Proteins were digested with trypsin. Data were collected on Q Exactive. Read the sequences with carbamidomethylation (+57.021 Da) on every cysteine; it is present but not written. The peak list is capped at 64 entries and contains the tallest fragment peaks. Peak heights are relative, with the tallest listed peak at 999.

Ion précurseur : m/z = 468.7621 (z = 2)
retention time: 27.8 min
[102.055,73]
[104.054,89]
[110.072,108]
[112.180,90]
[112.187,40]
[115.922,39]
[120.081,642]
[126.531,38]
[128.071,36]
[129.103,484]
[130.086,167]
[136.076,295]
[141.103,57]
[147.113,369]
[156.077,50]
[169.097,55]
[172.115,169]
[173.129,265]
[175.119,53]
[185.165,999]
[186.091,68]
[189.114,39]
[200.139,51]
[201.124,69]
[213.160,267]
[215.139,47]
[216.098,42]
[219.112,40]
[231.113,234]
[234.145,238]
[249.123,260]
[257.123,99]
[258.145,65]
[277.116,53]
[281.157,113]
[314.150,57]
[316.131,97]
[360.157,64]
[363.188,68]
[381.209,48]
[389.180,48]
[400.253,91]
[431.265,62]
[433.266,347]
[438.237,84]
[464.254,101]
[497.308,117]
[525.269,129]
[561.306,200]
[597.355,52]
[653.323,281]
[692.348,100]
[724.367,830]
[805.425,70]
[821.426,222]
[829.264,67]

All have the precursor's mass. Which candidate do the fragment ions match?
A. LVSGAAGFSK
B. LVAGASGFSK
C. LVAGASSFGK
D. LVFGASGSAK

It is B, LVAGASGFSK.

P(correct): 0.99
Annotation: imm(F) (120.081) | y1-H2O (129.103) | y1-NH3 (130.086) | y1 (147.113) | a2 (185.165) | b2 (213.160) | internal GAS (216.098) | y2 (234.145) | y3 (381.209) | y4 (438.237) | y5 (525.269) | y7 (653.323) | y8 (724.367) | y9-H2O (805.425)